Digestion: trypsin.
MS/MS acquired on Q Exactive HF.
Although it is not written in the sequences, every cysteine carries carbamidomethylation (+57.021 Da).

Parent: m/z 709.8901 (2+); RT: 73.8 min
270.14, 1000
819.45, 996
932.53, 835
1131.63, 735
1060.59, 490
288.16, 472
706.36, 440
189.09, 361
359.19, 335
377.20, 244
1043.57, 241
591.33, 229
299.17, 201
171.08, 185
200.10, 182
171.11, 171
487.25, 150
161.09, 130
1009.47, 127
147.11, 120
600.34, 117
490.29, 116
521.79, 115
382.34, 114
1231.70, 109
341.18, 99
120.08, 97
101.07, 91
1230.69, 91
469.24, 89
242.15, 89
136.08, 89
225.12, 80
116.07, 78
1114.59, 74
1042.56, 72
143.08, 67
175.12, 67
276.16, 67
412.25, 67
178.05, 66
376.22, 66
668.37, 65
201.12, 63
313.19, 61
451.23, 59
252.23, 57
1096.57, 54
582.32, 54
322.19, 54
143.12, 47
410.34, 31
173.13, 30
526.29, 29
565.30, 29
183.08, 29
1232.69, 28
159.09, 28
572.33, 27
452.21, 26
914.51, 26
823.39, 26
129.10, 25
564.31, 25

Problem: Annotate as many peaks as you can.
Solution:
  147.11 y1 +K
  276.16 y2 +E
  377.20 y3 +T
  490.29 y4 +L
  591.33 y5 +T
  706.36 y6 +D
  819.45 y7 +I
  932.53 y8 +I
  1060.59 y9 +Q
  1131.63 y10 +A
  1230.69 y11 +V
  189.09 b2 +ST
  288.16 b3 +V
  359.19 b4 +A
  487.25 b5 +Q
  600.34 b6 +I
  129.10 y1-H2O
  914.51 y8-H2O
  1043.57 y9-NH3
  521.79 y9-H2O^2+
  1114.59 y10-NH3
  171.08 b2-H2O
  270.14 b3-H2O
  341.18 b4-H2O
  469.24 b5-H2O
  582.32 b6-H2O
  161.09 a2
  143.12 internal-VA-CO
  171.11 internal-VA
  173.13 internal-TV-CO
  200.10 internal-AQ
  201.12 internal-TV
  242.15 internal-QI
  299.17 internal-VAQ
  313.19 internal-AQI
  412.25 internal-VAQI
  101.07 immonium Q
  1231.70 y11 isotope

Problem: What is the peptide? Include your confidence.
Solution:
1. STVAQIIDTLTEK - secure

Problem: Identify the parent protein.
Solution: ATP synthase subunit alpha (atpA, P27179), residues 204 to 216.

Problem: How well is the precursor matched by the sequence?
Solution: Calculated m/z: 709.8905; error: -0.5 ppm.

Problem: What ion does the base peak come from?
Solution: What appears at m/z 270.14 is b3-H2O, namely the first 3 residues (STV), charge 1+ after loss of water.

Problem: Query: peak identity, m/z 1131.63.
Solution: m/z 1131.63 is y10: the last 10 residues (AQIIDTLTEK), charge 1+.